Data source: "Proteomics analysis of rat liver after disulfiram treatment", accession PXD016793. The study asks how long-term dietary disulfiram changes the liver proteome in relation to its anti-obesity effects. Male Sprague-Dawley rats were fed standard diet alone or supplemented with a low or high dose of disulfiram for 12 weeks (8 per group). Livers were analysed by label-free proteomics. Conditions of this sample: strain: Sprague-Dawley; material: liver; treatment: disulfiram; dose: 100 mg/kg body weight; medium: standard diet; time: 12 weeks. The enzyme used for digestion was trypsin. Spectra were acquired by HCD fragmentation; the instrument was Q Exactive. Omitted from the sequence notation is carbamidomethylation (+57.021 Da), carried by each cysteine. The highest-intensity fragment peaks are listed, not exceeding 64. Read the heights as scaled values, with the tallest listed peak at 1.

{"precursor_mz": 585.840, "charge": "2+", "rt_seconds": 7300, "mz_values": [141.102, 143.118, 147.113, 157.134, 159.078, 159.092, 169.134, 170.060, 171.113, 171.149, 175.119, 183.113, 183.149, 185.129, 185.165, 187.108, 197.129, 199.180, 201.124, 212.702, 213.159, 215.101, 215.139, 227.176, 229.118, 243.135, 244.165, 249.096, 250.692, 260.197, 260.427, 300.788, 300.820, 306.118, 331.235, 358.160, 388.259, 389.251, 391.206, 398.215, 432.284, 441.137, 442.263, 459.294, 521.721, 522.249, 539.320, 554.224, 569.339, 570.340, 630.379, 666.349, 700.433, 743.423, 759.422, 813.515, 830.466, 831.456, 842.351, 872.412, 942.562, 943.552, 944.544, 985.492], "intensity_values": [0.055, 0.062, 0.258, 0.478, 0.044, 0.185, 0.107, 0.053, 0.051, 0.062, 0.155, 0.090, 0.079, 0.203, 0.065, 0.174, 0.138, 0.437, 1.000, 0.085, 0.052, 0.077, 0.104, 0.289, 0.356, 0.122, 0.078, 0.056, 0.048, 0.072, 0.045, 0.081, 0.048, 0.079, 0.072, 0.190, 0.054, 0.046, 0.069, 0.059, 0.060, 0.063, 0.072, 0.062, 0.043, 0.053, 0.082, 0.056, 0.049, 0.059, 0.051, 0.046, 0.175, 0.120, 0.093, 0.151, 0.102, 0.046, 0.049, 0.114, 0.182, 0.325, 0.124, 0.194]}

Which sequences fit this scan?
DLELLQQALK
Confidence: 99%
Not ruled out: n/a

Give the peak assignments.
| m/z | ion |
|---|---|
| 147.113 | y1+ |
| 201.124 | a2+ |
| 229.118 | b2+ |
| 260.197 | y2+ |
| 331.235 | y3+ |
| 358.160 | b3+ |
| 442.263 | y4-NH3+ |
| 459.294 | y4+ |
| 700.433 | y6+ |
| 813.515 | y7+ |
| 942.562 | y8+ |
Probable co-eluting peptide: ILLAELEQLK, charge 2, m/z 585.36; its peaks: b2+ 227.176, y3+ 388.259, y5+ 630.379, y6+ 759.422, y7+ 830.466, y8+ 943.552